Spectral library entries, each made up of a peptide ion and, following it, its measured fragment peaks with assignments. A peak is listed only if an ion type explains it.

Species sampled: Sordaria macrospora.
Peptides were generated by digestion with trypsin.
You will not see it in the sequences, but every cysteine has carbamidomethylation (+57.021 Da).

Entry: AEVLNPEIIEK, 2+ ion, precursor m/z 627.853
[87.06,1] (imm N)
[102.06,6] (imm E)
[129.10,9] (y1-H2O)
[130.09,3] (y1-NH3)
[147.11,7] (y1)
[173.09,36] (a2)
[185.16,13] (internal-VL-CO)
[199.11,1] (internal-PE-CO)
[201.09,100] (b2)
[201.12,3] (internal-EV-CO)
[211.11,2] (internal-EV-H2O)
[213.16,12] (internal-VL)
[227.10,8] (internal-PE)
[228.13,6] (internal-LN)
[229.12,2] (internal-EV)
[258.15,4] (y2-H2O)
[272.16,6] (a3)
[276.15,6] (y2)
[282.14,2] (b3-H2O)
[300.15,46] (b3)
[327.20,7] (internal-VLN)
[340.19,19] (internal-PEI)
[341.15,5] (internal-NPE)
[356.22,1] (internal-EII)
[364.71,3] (y6++)
[385.25,2] (a4)
[389.24,13] (y3)
[413.24,4] (b4)
[453.27,9] (internal-PEII)
[454.23,13] (internal-LNPE)
[502.32,13] (y4)
[510.26,1] (b5-NH3)
[527.29,2] (b5)
[582.31,5] (internal-PEIIE)
[631.37,4] (y5)
[728.42,77] (y6)
[825.43,6] (y7-NH3)
[842.46,53] (y7)
[955.55,37] (y8)
[1054.62,17] (y9)
Est. probability: 0.99

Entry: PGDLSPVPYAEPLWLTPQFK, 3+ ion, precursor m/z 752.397
[169.13,3] (internal-PV-CO)
[183.15,28] (internal-PL-CO)
[197.13,1] (internal-PV)
[201.09,2] (internal-AE)
[211.14,16] (internal-PL)
[226.12,15] (internal-PQ)
[233.13,19] (internal-PY-CO)
[261.12,20] (internal-PY)
[270.11,20] (b3)
[272.18,7] (internal-LW-CO)
[276.17,1] (y2-H2O)
[294.18,18] (y2)
[298.14,1] (internal-AEP)
[300.17,4] (internal-LW)
[332.16,22] (internal-PYA)
[355.20,6] (a4)
[373.19,5] (internal-PQF)
[383.19,12] (b4)
[397.22,10] (internal-PLW)
[401.22,2] (internal-WLT)
[404.23,1] (y3-H2O)
[405.21,2] (y3-NH3)
[422.24,4] (y3)
[442.23,2] (a5)
[452.21,11] (b5-H2O)
[461.20,31] (internal-PYAE)
[470.22,30] (b5)
[501.28,3] (y4-H2O)
[502.27,2] (y4-NH3)
[510.31,3] (internal-PLWL)
[519.29,100] (y4)
[549.27,6] (b6-H2O)
[558.25,2] (internal-PYAEP)
[565.33,2] (y9++)
[567.28,11] (b6)
[602.33,8] (y5-H2O)
[611.36,4] (internal-PLWLT)
[620.34,51] (y5)
[638.35,13] (a7)
[648.33,10] (b7-H2O)
[657.33,7] (internal-PVPYAE)
[666.35,64] (b7)
[671.34,2] (internal-PYAEPL)
[715.41,6] (y6-H2O)
[733.42,42] (y6)
[901.49,3] (y7-H2O)
[919.50,62] (y7)
[926.46,12] (b9)
[997.49,11] (b10)
[1032.58,14] (y8)
[1108.53,1] (b11-H2O)
[1111.62,5] (y9-H2O)
[1126.55,22] (b11)
[1129.64,49] (y9)
[1258.67,2] (y10)
[1329.71,7] (y11)
[1336.68,17] (b13)
Est. probability: 0.99

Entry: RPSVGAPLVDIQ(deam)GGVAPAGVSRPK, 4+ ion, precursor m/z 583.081
[214.12,7] (internal-GGV)
[226.12,2] (internal-GAP)
[244.09,3] (internal-Q(deam)GG)
[244.16,4] (y2)
[284.66,3] (b6++)
[285.16,3] (internal-GGVA)
[297.16,5] (internal-APAG)
[315.17,3] (internal-SVGA)
[343.16,2] (internal-Q(deam)GGV)
[343.21,5] (internal-VSR)
[425.24,7] (internal-PLVD)
[487.30,7] (y4)
[497.28,6] (b5)
[540.33,10] (a6)
[568.32,54] (b6)
[586.36,2] (y5)
[643.39,13] (y6)
[665.37,20] (b7)
[714.43,9] (y7)
[750.46,15] (a8)
[778.46,53] (b8)
[811.48,100] (y8)
[849.53,5] (a9)
[877.53,8] (b9)
[882.52,38] (y9)
[981.58,3] (y10)
[992.55,47] (b10)
[1038.60,5] (y11)
[1095.62,28] (y12)
[1206.65,4] (y13-H2O)
[1224.68,19] (y13)
[1337.75,7] (y14)
[1452.77,12] (y15)
[1551.84,6] (y16)
Est. probability: 0.99

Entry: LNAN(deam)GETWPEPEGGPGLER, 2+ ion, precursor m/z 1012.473
[175.12,2] (y1)
[186.09,1] (internal-NA)
[228.13,4] (b2)
[299.17,2] (b3)
[301.11,1] (internal-NAN(deam))
[397.17,1] (b4-NH3)
[414.20,2] (b4)
[569.27,1] (y11++)
[571.32,3] (y5)
[600.26,2] (b6)
[628.34,2] (y6)
[662.32,1] (y12++)
[683.30,3] (b7-H2O)
[684.28,2] (b7-NH3)
[685.36,9] (y7)
[701.31,3] (b7)
[869.37,4] (b8-H2O)
[870.36,2] (b8-NH3)
[887.39,3] (b8)
[911.46,28] (y9)
[1040.50,4] (y10)
[1119.53,2] (y11-H2O)
[1120.52,2] (y11-NH3)
[1137.55,100] (y11)
[1323.63,18] (y12)
[1424.68,18] (y13)
[1610.76,4] (y15)
[1725.75,2] (y16)
Est. probability: 0.99